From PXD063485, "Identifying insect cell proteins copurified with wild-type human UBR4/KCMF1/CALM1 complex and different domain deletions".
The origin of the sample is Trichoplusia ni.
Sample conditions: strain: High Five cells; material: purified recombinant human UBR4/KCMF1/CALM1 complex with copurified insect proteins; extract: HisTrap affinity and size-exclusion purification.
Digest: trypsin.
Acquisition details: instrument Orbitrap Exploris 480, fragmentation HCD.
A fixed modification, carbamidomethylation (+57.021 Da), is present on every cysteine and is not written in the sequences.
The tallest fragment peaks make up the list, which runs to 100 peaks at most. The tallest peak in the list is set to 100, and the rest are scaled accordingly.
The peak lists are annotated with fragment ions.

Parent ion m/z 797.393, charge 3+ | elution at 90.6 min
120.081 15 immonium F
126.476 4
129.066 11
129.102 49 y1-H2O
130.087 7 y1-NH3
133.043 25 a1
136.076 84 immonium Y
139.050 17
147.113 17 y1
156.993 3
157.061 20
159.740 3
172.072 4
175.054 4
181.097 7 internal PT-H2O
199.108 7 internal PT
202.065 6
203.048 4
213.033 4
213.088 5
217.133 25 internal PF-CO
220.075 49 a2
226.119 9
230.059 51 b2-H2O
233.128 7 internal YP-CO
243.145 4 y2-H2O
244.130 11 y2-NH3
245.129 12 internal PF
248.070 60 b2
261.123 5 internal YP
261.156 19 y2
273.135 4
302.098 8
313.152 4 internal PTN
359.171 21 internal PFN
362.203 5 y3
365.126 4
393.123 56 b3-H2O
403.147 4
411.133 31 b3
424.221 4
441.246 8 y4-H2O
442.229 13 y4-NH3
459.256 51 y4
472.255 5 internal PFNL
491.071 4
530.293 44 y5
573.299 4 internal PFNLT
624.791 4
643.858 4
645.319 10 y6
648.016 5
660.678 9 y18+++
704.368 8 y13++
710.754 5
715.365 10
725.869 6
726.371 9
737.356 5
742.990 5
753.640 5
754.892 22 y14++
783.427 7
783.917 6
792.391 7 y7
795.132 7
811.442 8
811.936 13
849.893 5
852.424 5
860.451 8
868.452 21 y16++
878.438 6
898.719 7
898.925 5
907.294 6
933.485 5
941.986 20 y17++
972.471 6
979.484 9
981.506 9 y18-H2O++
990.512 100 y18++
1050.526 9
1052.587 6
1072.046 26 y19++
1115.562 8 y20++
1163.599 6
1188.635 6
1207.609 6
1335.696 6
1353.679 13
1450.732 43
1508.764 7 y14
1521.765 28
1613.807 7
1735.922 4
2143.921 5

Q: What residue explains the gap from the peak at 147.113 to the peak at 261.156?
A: Between the peaks lies a gap of 114.043, matching asparagine (N), for which the residue mass is 114.043.

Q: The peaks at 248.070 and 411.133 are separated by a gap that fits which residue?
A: Delta = 163.063; match: tyrosine (Y) (residue mass 163.063).

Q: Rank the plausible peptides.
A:
1. CSYPFNLTTGRTSLFDAPTNK [good, 90%]